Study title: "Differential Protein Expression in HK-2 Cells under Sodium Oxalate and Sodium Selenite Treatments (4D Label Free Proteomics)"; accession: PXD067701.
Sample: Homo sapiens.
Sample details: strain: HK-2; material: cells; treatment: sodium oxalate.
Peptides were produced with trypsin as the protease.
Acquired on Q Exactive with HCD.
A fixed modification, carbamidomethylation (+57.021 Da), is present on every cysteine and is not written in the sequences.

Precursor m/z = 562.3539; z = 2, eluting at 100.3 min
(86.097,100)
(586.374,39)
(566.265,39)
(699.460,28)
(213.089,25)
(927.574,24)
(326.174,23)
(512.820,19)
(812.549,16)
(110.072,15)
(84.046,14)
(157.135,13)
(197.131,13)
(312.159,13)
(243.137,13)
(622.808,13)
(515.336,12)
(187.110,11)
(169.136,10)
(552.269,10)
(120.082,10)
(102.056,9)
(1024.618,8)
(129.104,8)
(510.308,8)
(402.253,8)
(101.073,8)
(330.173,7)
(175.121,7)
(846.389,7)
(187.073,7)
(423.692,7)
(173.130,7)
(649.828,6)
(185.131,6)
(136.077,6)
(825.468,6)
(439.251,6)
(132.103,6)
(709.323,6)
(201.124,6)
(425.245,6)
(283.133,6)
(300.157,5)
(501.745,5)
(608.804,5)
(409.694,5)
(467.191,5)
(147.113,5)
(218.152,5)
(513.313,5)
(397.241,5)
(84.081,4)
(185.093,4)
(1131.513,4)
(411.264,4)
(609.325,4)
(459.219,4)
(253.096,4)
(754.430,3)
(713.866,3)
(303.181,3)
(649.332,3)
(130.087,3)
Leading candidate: VPDLLAIVQR
Probability correct: 99%
Other contenders: none found
Mods: none
Monoisotopic mass: 1122.6761 Da
Explained intensity: 56%
Bonds covered: 9 of 9
Protein: HEAT repeat-containing protein 1 (HEATR1, Q9H583)
Protein positions: 1645-1654
Organism: Homo sapiens
Measured neutral mass: 1122.693 Da
Peptide ends: one end was not made by the enzyme
Labelled peaks:
* 84.046 = Imm-Q-NH3
* 86.097 = Imm-L/I
* 101.073 = Imm-Q
* 157.135 = int(LA-CO)
* 169.136 = a2
* 175.121 = y1
* 185.093 = int(PD-CO)
* 185.131 = int(LA)
* 197.131 = b2
* 213.089 = int(PD)
* 303.181 = y2
* 312.159 = b3
* 326.174 = int(PDL)
* 402.253 = y3
* 425.245 = b4
* 512.820 = y9++
* 515.336 = y4
* 586.374 = y5
* 699.460 = y6
* 812.549 = y7
* 927.574 = y8